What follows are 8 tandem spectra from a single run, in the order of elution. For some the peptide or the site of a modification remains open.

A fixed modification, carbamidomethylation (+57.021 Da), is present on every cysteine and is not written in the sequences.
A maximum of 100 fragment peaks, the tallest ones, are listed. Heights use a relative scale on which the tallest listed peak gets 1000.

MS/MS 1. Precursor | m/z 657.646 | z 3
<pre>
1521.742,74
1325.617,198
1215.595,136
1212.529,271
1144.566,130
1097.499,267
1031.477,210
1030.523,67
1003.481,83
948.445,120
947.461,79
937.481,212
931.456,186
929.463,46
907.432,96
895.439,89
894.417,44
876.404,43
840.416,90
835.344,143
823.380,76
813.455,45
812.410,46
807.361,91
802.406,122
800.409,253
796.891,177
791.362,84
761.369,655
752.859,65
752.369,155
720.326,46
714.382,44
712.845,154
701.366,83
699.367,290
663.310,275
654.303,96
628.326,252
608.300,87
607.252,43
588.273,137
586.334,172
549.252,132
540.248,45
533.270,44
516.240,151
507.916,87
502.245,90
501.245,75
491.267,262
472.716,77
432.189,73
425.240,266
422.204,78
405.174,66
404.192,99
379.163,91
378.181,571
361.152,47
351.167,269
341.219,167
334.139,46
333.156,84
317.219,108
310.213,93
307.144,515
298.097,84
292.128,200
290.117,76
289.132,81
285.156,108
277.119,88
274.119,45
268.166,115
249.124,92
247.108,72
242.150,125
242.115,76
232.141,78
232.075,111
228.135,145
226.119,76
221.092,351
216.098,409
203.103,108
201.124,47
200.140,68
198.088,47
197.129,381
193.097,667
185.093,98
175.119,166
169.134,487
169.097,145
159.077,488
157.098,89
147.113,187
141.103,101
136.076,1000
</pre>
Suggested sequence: SAGYAPVLDCHTAHIACK
Confidence in the match: 0.99
Cleavages seen: 16 of 17
Source protein: Elongation factor 1-alpha 1 (EEF1A1, P68104)
What each peak is: y1 +K = 147.113, y2 +C = 307.144, y3 +A = 378.181, y4 +I = 491.267, y5 +H = 628.326, y6 +A = 699.367, y7 +T = 800.409, y8 +H = 937.481, y9 +C = 1097.499, y9 2+ = 549.252, y10 +D = 1212.529, y11 +L = 1325.617, y11 2+ = 663.310, y12 2+ +V = 712.845, y13 +P = 1521.742, y13 2+ = 761.369, y14 2+ +A = 796.891, b2 +SA = 159.077, b3 +G = 216.098, b4 +Y = 379.163, y2-H2O = 289.132, y2-NH3 = 290.117, y9-H2O 2+ = 540.248, y11-H2O 2+ = 654.303, y13-H2O 2+ = 752.369, y13-NH3 2+ = 752.859, b3-H2O = 198.088, b4-H2O = 361.152, b5-H2O = 432.189, a4 = 351.167, AP-CO internal = 141.103, AP internal = 169.097, PV-CO internal = 169.134, GY-CO internal = 193.097, PV internal = 197.129, GY internal = 221.092, AC internal = 232.075, APV internal = 268.166, AGY internal = 292.128, CH internal = 298.097, PVL internal = 310.213, PVLD internal = 425.240, Imm-Y = 136.076

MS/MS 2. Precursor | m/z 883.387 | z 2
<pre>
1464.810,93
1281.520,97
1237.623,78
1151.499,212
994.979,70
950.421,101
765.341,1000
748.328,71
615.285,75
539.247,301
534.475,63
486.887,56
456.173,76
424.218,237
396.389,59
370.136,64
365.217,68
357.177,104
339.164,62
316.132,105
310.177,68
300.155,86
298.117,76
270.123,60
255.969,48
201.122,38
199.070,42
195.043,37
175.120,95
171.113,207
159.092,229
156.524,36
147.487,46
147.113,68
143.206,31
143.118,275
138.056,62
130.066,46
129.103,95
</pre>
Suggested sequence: AVEWESNGQPEN(+0.98)NYK
Confidence in the match: 0.95
Cleavages seen: 9 of 14
What each peak is: y1 +K = 147.113, y2 +Y = 310.177, y3 +N = 424.218, y4 +N(+0.98) = 539.247, y6 +PE = 765.341, y8 +GQ = 950.421, y10 +SN = 1151.499, b2 +AV = 171.113, b3 +E = 300.155, b5 +WE = 615.285, y1-H2O = 129.103, a2 = 143.118, EW-H2O internal = 298.117, EW internal = 316.132, PEN(+0.98)N internal = 456.173, Imm-W = 159.092

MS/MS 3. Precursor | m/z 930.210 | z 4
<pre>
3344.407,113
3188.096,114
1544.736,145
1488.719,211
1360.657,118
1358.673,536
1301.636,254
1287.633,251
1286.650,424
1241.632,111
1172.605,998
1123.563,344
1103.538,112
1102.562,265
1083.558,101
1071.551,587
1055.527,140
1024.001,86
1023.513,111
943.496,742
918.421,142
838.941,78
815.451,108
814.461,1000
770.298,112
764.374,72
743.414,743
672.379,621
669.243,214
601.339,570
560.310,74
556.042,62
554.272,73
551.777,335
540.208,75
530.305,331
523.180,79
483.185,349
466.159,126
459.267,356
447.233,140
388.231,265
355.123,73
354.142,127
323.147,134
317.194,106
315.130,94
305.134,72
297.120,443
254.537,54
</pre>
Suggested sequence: WSQAGADGAAYTPPPVSPRFSFPGTTGSLAAAAAAAAAR
Confidence in the match: 0.60
What each peak is: y3 +AAR = 317.194, y4 +A = 388.231, y5 +A = 459.267, y6 +A = 530.305, y7 +A = 601.339, y8 +A = 672.379, y9 +A = 743.414, y10 +A = 814.461, AGAD internal = 315.130

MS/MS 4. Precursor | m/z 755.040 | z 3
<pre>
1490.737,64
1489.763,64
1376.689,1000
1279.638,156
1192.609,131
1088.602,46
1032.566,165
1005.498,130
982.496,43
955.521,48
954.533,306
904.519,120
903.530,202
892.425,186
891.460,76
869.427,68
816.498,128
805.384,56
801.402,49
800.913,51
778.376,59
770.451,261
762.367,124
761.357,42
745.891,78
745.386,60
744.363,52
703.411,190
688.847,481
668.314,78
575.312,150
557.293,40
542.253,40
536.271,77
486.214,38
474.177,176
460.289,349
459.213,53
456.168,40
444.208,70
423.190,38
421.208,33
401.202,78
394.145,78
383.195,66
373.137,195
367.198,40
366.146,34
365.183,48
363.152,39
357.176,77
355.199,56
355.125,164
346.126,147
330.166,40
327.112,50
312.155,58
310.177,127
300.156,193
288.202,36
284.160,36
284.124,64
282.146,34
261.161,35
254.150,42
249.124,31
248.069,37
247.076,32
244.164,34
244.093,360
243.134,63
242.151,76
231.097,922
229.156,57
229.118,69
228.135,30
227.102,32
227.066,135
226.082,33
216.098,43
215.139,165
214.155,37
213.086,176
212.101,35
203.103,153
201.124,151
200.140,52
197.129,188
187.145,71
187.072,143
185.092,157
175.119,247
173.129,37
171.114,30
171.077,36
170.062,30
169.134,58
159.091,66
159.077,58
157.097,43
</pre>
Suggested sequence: ADLTEDQLPSCESLKDTIAR isolated at M+1
Confidence in the match: 0.90
Cleavages seen: 14 of 19
Source protein: Phosphoglycerate mutase 1 (PGAM1, P18669)
What each peak is: y1 +R = 175.119, y4 +TIA = 460.289, y5 +D = 575.312, y6 +K = 703.411, y7 +L = 816.498, y8 +S = 903.530, y9 +E = 1032.566, y10 +C = 1192.609, y11 +S = 1279.638, y12 +P = 1376.689, y12 2+ = 688.847, y13 +L = 1489.763, y13 2+ = 745.386, b2 +AD = 187.072, b3 +L = 300.156, b4 +T = 401.202, y14-NH3 2+ = 800.913, b3-H2O = 282.146, b4-H2O = 383.195, a2 = 159.077, DLT-H2O internal = 312.155, DLT internal = 330.166, TED internal = 346.126, EDQ-H2O internal = 355.125, DQL internal = 357.176, EDQ internal = 373.137, y13 2+ isotope = 745.891

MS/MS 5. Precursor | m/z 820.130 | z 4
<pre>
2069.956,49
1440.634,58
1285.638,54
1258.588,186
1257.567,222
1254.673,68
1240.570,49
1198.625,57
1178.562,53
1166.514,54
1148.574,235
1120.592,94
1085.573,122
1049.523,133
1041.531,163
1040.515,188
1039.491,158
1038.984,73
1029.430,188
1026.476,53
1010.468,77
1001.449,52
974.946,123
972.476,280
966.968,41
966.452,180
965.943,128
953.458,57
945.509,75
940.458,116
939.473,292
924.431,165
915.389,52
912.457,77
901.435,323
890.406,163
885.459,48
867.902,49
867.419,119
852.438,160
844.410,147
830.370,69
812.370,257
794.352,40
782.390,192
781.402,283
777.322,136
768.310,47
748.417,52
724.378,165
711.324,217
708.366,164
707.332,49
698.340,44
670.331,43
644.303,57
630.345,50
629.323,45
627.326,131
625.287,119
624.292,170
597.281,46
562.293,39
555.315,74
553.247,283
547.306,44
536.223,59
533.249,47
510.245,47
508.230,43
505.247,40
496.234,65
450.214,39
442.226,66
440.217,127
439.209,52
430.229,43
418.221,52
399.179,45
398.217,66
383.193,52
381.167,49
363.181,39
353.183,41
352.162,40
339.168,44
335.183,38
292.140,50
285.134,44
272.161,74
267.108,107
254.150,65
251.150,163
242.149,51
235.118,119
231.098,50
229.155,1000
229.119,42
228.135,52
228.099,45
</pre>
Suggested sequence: GLTEGLHGFHVHEFGDNTAGCTSAGPHFNPL isolated at M+1
Confidence in the match: 0.90
Cleavages seen: 19 of 30
Source protein: Superoxide dismutase [Cu-Zn] (SOD1, P00441)
What each peak is: y2 +PL = 229.155, y5 +HFN = 627.326, y6 +P = 724.378, y7 +G = 781.402, y8 +A = 852.438, y9 +S = 939.473, y10 +T = 1040.515, y12 +GC = 1257.567, b3 +GLT = 272.161, b7 = 708.366, b8 2+ +G = 383.193, b9 +F = 912.457, b10 +H = 1049.523, b11 +V = 1148.574, b12 +H = 1285.638, b16 2+ = 867.419, b17 2+ +N = 924.431, b18 2+ +T = 974.946, b19 2+ +A = 1010.468, b20 2+ +G = 1038.984, b3-H2O = 254.150, b5-H2O = 440.217, b18-H2O 2+ = 965.943, b18-NH3 2+ = 966.452, b19-H2O 2+ = 1001.449, a11 = 1120.592, TE internal = 231.098, PH internal = 235.118, LH internal = 251.150, HE internal = 267.108, FH internal = 285.134, GPH internal = 292.140, HFN internal = 399.179, GPHF internal = 439.209, PHFN internal = 496.234, b20 2+ isotope = 1039.491

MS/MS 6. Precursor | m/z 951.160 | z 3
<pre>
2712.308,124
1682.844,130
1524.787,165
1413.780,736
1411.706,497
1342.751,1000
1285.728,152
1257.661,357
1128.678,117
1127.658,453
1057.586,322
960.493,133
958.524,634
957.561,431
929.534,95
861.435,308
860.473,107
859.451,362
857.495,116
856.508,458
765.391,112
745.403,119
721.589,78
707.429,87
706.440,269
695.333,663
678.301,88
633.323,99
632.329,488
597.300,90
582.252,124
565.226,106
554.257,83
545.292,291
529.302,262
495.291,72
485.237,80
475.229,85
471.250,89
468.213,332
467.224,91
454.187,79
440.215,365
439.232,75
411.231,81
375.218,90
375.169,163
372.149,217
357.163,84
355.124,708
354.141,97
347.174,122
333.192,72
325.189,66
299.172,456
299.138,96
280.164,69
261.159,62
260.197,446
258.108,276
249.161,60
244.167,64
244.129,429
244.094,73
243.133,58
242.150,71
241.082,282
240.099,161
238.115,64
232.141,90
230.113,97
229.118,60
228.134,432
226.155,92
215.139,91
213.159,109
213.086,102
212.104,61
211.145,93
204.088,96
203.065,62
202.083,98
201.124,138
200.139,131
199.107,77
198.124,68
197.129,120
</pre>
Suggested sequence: QENLNLALNSASAIGCHVVNIGAEDLK isolated at M+1
Confidence in the match: 0.85
Cleavages seen: 13 of 26
Source protein: Plastin-2 (LCP1, P13796)
What each peak is: y2 +LK = 260.197, y3 +D = 375.218, y6 +GAE = 632.329, y7 +I = 745.403, y8 +N = 859.451, y9 +V = 958.524, y10 +V = 1057.586, y10 2+ = 529.302, y13 +GCH = 1411.706, y14 +I = 1524.787, y16 +SA = 1682.844, b2 +QE = 258.108, b3 +N = 372.149, b4 +L = 485.237, y9-NH3 2+ = 471.250, b2-H2O = 240.099, b2-NH3 = 241.082, b3-H2O = 354.141, b3-NH3 = 355.124, b4-H2O = 467.224, b4-NH3 = 468.213, b5-NH3 = 582.252, b6-NH3 = 695.333, b7-H2O = 765.391, a2 = 230.113, AIG internal = 242.150, NLA internal = 299.172, GCHV internal = 454.187

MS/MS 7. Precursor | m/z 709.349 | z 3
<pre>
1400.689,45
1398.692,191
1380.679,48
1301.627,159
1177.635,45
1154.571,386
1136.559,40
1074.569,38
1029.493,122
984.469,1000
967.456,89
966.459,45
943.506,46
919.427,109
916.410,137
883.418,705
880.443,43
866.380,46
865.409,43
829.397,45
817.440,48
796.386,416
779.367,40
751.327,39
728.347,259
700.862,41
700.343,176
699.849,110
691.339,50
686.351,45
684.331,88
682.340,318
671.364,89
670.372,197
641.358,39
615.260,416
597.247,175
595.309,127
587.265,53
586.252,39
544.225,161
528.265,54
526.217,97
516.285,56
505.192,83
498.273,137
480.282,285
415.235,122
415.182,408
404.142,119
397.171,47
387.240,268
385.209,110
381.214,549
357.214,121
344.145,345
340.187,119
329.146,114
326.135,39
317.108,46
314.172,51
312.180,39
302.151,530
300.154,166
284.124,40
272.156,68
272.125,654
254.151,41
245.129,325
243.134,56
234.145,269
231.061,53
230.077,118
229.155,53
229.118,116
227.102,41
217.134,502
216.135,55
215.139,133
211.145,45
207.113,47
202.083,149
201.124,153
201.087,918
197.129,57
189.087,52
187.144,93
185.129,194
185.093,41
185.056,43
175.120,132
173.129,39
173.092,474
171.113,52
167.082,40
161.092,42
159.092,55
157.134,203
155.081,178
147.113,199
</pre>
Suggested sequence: AEAIDDIPFGITSNSDVFSK
Confidence in the match: 0.99
Cleavages seen: 17 of 19
Source protein: Protein disulfide-isomerase (P4HB, P07237)
What each peak is: y1 +K = 147.113, y2 +S = 234.145, y3 +F = 381.214, y4 +V = 480.282, y5 +D = 595.309, y6 +S = 682.340, y7 +N = 796.386, y8 +S = 883.418, y9 +T = 984.469, y11 +GI = 1154.571, y12 +F = 1301.627, y13 +P = 1398.692, y13 2+ = 699.849, b2 +AE = 201.087, b3 +A = 272.125, b4 +I = 385.209, b6 +DD = 615.260, b7 +I = 728.347, b10 +PFG = 1029.493, y2-H2O = 216.135, y8-H2O = 865.409, y9-H2O = 966.459, y11-H2O = 1136.559, y13-H2O = 1380.679, y13-NH3 2+ = 691.339, b6-H2O = 597.247, a2 = 173.092, a4 = 357.214, a6 = 587.265, AI-CO internal = 157.134, TS-CO internal = 161.092, GI internal = 171.113, AI internal = 185.129, IT-CO internal = 187.144, TS internal = 189.087, IT-H2O internal = 197.129, ID-CO internal = 201.124, SN internal = 202.083, IP internal = 211.145, IT internal = 215.139, PF-CO internal = 217.134, ID internal = 229.118, DD internal = 231.061, PF internal = 245.129, AID internal = 300.154, PFG internal = 302.151, EAI internal = 314.172, NSD internal = 317.108, IDD internal = 344.145, SNSD internal = 404.142, AIDD internal = 415.182, IPFG internal = 415.235, PFGIT internal = 516.285

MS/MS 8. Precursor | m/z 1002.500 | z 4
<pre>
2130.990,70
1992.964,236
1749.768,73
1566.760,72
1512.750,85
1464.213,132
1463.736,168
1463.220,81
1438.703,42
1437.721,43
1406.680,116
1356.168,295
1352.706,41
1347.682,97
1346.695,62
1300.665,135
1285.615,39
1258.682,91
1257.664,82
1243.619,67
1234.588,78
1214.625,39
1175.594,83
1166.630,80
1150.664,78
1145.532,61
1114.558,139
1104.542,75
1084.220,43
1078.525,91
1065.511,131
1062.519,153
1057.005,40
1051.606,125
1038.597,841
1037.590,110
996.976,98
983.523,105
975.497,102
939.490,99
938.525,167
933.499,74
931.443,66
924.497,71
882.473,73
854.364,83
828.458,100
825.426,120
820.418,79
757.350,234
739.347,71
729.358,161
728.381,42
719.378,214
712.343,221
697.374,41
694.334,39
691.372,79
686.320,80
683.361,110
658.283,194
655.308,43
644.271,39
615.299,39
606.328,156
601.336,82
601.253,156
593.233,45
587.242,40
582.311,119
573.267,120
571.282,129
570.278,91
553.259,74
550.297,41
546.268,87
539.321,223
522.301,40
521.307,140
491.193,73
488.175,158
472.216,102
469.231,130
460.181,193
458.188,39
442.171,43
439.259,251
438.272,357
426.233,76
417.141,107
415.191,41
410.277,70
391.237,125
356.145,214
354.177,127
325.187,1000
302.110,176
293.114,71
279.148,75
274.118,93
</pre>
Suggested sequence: ADDWLGVPQVITPEEIIHPDVDEHSVMTYLSQFPK isolated at M+1
Confidence in the match: 0.90
Cleavages seen: 18 of 34
Source protein: Filamin-B (FLNB, O75369)
What each peak is: y3 +FPK = 391.237, y5 +SQ = 606.328, y7 +YL = 882.473, y8 +T = 983.523, y9 +M = 1114.558, y11 +SV = 1300.665, y12 +H = 1437.721, y13 +E = 1566.760, y17 = 1992.964, y17 2+ = 996.976, y18 2+ +H = 1065.511, y23 2+ = 1356.168, y24 2+ +T = 1406.680, y25 2+ +I = 1463.220, y26 2+ +V = 1512.750, b4 = 488.175, b5 +L = 601.253, b6 +G = 658.283, b7 +V = 757.350, y18-NH3 2+ = 1057.005, y21-NH3 2+ = 1234.588, b7-H2O = 739.347, b20-H2O 2+ = 1104.542, a4 = 460.181, a5 = 573.267, a7 = 729.358, VPQ internal = 325.187, PEE internal = 356.145, DDW internal = 417.141, PQVI internal = 438.272, PEEI internal = 469.231, DWLG internal = 472.216, PQVIT internal = 539.321, PEEII internal = 582.311, PEEIIH internal = 719.378

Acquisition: The analysed material came from Homo sapiens. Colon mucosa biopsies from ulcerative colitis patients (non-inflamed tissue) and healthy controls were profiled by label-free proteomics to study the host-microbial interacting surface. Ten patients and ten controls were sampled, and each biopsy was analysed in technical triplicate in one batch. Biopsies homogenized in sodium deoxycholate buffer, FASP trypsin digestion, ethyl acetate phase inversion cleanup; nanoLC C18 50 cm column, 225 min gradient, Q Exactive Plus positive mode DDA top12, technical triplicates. The sample: material: colon mucosa biopsy (sigmoid); clinical group: ulcerative colitis (non-inflamed tissue); method: nanoLC C18, Q Exactive Plus, positive DDA, label-free. Fragmentation by HCD.